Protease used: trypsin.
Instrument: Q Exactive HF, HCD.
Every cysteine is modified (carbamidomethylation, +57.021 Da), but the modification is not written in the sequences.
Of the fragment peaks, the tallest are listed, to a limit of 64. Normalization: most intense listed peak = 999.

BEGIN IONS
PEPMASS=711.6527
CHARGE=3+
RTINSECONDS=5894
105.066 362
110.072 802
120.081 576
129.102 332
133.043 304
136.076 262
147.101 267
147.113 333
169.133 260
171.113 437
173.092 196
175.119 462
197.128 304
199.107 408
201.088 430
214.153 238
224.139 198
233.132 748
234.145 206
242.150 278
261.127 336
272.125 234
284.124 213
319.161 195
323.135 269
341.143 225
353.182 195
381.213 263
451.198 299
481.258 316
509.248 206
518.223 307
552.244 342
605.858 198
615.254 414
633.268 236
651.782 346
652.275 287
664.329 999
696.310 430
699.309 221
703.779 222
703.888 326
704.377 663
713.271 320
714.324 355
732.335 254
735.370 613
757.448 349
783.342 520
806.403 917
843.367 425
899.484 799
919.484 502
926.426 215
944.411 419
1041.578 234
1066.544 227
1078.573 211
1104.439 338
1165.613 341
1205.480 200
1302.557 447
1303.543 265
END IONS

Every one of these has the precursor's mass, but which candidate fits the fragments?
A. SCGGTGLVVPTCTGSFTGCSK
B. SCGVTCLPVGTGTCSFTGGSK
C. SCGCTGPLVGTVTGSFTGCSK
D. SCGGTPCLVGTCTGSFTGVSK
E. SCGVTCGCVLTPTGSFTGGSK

A. Matches among the b and y ions: 13 for A, 4 for B, 7 for C, 2 for D and 2 for E.

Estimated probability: 99%
Identified fragments: 120.081 F immonium, 1302.557 y12, 843.367 y8, 944.411 y9, 615.254 b7-H2O, 714.324 b8-H2O, 651.782 y12^2, 552.244 y5, 1104.439 y10, 147.113 y1, 129.102 y1-H2O, 133.043 C(cam) immonium, 451.198 y4, 732.335 b8, 633.268 b7, 699.309 y6, 234.145 y2, 1205.480 y11